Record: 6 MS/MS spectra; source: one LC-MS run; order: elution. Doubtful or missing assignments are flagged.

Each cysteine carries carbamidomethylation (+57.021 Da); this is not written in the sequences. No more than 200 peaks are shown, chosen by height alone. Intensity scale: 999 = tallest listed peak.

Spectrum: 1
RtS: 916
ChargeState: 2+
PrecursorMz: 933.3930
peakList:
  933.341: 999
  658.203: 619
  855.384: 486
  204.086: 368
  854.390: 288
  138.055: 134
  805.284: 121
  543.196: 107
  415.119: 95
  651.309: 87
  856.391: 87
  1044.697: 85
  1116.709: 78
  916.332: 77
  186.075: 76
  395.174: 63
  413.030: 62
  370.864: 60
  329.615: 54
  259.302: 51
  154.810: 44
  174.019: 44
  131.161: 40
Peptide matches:
* QSM[Oxidation]GYRCCRNEFNK (60%)
* something unlisted (40%)
Marked peaks:
651.309,y5

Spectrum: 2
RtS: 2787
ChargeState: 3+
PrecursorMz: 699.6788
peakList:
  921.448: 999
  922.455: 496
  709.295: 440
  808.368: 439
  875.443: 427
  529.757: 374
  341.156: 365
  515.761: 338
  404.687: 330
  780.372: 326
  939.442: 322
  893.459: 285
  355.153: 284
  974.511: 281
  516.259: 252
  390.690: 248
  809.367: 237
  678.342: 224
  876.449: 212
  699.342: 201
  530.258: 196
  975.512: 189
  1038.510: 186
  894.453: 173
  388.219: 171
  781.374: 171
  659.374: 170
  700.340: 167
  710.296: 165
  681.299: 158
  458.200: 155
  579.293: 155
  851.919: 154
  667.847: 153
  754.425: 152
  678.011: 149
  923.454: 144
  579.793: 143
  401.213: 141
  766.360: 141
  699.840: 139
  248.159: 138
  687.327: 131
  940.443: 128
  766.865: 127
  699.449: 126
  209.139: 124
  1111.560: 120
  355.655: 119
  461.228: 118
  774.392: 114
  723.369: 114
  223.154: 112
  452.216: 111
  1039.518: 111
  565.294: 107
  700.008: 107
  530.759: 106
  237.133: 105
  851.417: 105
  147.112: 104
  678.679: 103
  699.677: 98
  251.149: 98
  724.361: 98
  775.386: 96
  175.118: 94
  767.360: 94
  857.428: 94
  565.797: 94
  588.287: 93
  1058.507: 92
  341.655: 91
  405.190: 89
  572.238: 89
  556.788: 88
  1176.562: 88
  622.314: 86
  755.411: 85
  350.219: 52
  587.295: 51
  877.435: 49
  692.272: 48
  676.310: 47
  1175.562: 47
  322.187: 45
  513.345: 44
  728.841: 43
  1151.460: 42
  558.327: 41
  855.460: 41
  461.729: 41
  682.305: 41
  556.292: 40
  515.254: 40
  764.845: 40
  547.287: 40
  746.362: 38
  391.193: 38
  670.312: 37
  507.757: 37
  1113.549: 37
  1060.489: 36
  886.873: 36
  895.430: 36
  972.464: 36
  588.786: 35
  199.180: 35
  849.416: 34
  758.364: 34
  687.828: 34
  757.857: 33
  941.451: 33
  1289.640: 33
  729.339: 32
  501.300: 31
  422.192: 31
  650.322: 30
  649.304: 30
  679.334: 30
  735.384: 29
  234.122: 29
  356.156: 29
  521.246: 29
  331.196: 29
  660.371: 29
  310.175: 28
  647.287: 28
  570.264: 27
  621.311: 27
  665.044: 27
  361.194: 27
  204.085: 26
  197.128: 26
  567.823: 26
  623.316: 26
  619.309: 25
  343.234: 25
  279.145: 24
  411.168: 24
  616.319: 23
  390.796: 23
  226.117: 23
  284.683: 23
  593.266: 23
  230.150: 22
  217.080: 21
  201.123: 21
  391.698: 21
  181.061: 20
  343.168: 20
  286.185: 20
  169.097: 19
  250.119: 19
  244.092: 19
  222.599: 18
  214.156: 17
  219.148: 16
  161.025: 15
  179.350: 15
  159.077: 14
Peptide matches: unidentified

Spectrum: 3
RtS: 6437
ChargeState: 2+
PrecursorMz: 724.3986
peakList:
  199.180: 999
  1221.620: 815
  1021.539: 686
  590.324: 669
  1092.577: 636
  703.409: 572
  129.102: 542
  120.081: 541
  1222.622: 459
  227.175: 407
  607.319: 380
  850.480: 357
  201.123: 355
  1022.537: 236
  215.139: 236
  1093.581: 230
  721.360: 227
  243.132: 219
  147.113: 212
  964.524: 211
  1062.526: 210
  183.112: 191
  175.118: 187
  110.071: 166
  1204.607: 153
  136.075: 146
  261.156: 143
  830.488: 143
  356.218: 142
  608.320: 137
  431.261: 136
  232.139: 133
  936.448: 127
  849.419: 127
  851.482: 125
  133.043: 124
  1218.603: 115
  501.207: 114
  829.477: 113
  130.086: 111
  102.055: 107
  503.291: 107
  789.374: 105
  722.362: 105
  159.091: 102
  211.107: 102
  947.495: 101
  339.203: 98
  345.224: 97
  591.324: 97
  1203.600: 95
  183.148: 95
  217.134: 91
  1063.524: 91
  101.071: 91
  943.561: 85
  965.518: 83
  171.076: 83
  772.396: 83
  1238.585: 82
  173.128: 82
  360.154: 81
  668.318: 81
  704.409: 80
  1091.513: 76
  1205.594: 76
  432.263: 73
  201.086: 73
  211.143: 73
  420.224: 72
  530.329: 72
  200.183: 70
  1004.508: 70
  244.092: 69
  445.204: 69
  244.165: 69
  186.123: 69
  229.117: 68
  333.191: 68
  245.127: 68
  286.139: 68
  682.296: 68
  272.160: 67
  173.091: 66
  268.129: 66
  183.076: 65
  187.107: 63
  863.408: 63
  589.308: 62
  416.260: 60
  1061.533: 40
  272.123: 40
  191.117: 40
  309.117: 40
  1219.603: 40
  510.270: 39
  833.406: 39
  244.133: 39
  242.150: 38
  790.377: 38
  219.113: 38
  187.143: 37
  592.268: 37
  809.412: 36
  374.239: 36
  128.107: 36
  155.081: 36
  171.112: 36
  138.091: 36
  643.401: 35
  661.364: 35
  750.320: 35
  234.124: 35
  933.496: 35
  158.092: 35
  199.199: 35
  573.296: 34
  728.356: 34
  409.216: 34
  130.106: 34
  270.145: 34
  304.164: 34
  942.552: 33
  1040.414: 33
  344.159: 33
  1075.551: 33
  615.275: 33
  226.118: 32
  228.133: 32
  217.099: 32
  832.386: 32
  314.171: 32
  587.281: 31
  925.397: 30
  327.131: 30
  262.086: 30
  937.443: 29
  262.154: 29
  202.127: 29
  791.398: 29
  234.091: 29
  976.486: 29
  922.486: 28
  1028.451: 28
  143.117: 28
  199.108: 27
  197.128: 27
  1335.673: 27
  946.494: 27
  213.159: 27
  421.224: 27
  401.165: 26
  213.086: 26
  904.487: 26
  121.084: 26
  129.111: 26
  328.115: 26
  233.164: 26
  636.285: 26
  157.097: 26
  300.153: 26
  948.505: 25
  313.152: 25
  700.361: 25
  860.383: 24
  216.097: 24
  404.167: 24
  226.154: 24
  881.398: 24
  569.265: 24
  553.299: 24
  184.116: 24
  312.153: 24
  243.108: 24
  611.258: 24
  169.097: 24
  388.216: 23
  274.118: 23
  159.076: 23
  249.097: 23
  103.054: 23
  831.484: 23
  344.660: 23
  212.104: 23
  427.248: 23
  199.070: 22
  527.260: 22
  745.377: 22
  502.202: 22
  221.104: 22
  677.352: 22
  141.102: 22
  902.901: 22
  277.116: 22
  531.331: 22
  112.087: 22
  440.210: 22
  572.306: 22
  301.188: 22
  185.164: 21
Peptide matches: unknown

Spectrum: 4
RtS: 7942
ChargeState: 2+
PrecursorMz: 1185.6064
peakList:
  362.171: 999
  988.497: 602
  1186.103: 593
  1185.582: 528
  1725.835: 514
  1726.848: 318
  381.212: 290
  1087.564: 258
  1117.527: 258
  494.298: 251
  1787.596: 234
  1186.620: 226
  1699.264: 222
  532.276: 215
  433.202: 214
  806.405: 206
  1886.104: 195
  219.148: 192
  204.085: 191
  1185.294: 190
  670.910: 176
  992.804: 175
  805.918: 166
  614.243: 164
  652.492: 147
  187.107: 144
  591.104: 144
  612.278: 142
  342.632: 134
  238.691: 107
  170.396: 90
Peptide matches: unassigned

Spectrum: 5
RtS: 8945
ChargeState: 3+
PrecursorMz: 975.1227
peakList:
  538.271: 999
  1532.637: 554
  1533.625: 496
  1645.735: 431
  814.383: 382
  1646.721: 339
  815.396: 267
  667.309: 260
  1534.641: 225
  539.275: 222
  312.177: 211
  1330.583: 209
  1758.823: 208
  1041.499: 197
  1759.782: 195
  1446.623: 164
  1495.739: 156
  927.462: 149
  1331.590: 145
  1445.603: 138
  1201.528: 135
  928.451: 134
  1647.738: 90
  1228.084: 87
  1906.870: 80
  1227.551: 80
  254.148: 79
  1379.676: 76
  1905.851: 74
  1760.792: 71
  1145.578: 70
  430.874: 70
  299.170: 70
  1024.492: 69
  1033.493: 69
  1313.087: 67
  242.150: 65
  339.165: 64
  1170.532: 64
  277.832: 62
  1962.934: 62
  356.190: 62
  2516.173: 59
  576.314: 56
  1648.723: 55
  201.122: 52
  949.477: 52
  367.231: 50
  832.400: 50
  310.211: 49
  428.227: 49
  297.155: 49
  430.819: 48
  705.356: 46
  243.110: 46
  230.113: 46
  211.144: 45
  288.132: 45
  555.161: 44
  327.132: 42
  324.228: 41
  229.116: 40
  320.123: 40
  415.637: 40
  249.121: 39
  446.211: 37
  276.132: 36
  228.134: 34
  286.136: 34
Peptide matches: unassigned

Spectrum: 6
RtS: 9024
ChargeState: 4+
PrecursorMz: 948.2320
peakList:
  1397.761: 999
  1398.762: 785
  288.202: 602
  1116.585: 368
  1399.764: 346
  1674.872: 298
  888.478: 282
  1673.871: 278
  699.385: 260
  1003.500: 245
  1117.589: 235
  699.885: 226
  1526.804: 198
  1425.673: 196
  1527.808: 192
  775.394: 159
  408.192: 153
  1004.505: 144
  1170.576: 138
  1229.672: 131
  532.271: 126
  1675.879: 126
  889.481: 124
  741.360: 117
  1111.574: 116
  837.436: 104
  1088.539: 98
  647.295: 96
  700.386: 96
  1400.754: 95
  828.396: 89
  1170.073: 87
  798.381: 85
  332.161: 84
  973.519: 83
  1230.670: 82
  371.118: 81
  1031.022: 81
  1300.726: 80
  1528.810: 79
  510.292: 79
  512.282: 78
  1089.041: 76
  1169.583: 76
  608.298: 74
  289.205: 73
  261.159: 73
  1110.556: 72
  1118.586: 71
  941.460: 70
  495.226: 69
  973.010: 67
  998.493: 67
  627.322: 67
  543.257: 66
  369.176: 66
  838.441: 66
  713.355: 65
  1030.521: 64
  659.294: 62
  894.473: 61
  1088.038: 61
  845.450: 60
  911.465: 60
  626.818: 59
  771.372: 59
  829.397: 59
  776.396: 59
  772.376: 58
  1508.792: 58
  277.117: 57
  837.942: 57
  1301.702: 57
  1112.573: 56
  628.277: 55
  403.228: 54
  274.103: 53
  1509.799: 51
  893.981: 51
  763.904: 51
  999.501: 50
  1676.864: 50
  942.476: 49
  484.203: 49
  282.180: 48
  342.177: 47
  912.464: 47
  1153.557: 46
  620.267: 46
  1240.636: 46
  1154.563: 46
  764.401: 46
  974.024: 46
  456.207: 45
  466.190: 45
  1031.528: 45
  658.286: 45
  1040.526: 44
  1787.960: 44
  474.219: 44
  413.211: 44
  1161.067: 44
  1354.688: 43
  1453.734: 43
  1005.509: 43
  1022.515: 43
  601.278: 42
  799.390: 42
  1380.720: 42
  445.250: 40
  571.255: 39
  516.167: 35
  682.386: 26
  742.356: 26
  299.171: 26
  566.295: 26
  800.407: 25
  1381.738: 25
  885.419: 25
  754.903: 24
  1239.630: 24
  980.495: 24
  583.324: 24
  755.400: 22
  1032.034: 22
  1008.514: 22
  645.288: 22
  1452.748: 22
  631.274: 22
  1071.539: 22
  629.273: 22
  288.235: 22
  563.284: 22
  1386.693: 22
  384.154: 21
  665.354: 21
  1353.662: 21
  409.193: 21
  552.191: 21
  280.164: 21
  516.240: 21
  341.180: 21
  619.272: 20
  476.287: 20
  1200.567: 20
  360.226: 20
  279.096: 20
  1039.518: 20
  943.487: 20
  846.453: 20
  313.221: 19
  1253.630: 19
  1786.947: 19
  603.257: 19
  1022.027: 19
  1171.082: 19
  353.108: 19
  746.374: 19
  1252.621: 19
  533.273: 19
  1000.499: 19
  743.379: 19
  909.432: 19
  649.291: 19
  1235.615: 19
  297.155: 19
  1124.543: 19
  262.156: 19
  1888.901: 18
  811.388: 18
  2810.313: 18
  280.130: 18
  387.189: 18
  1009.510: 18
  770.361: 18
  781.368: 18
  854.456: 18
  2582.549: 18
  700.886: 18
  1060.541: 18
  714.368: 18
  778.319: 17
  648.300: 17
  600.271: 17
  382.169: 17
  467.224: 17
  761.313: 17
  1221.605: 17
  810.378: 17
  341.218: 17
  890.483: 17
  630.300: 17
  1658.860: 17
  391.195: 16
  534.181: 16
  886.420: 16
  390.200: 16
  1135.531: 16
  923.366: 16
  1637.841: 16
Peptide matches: unassigned

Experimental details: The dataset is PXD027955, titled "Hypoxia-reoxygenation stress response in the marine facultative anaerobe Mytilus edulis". Taxon: Mytilus edulis. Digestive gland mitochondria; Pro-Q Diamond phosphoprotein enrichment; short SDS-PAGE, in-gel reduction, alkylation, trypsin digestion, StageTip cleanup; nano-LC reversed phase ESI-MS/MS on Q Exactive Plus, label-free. Experimental condition: material: digestive gland mitochondria; extract: phosphoprotein enrichment; treatment: hypoxia-reoxygenation (10 min anoxia, 15 min reoxygenation). The proteins had been digested by trypsin.